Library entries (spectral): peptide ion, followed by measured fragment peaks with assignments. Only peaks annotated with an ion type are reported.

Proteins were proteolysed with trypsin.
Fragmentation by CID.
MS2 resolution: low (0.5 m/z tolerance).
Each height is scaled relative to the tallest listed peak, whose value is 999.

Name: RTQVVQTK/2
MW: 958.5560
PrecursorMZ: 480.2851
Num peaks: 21
147.08 32 y1+
248.12 155 y2+
358.22 108 a3+ or y3-H2O+
359.19 113 y3-NH3+
360.16 20 y3-NH3+ 13C
376.12 62 y3+
386.23 61 b3+
457.27 195 y4-H2O+ or a4+
468.19 39 b4-NH3+
471.51 999 precursor-H2O++
485.25 105 b4+
486.31 25 b4+ 13C
567.22 23 b5-NH3+
584.38 484 b5+
585.37 135 b5+ 13C
712.42 656 b6+
713.43 195 b6+ 13C
795.44 35 b7-H2O+
803.49 39 y7+
813.42 268 b7+
814.50 108 b7+ 13C
ID confidence: 0.99